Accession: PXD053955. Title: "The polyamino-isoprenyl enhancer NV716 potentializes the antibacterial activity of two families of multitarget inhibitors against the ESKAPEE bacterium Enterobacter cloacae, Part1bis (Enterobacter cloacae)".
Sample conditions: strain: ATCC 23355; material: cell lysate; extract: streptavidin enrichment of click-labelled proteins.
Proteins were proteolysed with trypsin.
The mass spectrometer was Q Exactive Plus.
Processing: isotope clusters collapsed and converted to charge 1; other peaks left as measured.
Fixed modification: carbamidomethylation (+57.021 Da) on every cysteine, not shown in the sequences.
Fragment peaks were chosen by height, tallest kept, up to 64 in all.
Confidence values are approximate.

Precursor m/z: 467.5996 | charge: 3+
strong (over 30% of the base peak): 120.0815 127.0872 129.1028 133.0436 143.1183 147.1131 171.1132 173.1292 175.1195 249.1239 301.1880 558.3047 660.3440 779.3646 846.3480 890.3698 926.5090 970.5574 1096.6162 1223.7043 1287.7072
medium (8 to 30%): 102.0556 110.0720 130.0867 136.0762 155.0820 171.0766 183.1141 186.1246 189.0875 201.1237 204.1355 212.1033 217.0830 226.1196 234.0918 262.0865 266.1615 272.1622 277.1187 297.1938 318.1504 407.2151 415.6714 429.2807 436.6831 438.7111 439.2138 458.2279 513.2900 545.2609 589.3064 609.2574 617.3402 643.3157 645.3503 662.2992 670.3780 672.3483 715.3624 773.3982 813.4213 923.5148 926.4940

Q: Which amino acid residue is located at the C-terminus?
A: Lysine [K].

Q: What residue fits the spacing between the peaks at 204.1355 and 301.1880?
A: The difference is 97.0525, which corresponds to proline (P), residue mass 97.0528.

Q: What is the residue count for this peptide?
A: Residues: 13.

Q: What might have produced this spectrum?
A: IGIM(+15.99)PGHIHKPGK
Confidence: 99%

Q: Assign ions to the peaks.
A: 970.5574 [y9], 301.1880 [y3], 129.1028 [y1-H2O], 1287.7072 [y12], 147.1131 [y1], 171.1132 [b2], 1223.7043 [y12-CH4SO], 143.1183 [a2], 670.3780 [int PGHIHK], 110.0720 [imm(H)], 130.0867 [y1-NH3], 186.1246 [y2-H2O], 204.1355 [y2], 429.2807 [y4], 318.1504 [int GIM(+15.99)]

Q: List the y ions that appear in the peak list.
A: y1, y2, y3, y4, y9 and y12.

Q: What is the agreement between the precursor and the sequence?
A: The m/z calculates to 467.5992, so the error is +0.8 ppm.

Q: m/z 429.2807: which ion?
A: mz=429.2807; ion=y4; description=the last 4 residues (KPGK), charge 1+

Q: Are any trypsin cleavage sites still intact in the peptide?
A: Zero.